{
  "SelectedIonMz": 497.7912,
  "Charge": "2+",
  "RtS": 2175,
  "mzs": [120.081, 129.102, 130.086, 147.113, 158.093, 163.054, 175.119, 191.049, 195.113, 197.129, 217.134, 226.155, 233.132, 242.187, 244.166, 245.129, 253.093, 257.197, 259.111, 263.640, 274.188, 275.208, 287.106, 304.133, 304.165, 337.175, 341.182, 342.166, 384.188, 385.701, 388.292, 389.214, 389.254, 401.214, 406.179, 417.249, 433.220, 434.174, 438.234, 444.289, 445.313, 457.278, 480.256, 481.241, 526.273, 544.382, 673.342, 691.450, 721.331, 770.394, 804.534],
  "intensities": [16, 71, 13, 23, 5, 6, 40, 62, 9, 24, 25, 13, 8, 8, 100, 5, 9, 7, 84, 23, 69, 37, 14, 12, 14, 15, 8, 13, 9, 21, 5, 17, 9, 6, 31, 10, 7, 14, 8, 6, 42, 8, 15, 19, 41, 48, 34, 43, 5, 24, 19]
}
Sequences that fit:
1. (+43.01)-M(+15.99)IFVGIKK, probability 99%
Modified residues: carbamylation on the N-terminus and oxidation on M1 | Chemical formula: C46H79N11O11S | Mass error: -0.3 ppm | Backbone bonds with an ion: 7 of 7 | Taxon: Homo sapiens | Measured neutral mass: 993.568 Da
Peak labels: {"120.081": "imm(F)", "129.102": "y1-H2O+", "130.086": "y1-NH3+", "147.113": "y1+", "163.054": "a1+", "191.049": "b1+", "257.197": "y2-H2O+", "275.208": "y2+", "304.133": "b2+", "304.165": "FVG internal", "388.292": "y3+", "417.249": "IFVG internal", "445.313": "y4+", "544.382": "y5+", "691.450": "y6+", "804.534": "y7+"}

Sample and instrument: Sample from Homo sapiens. Peptides were generated by digestion with trypsin. Fragmentation: HCD.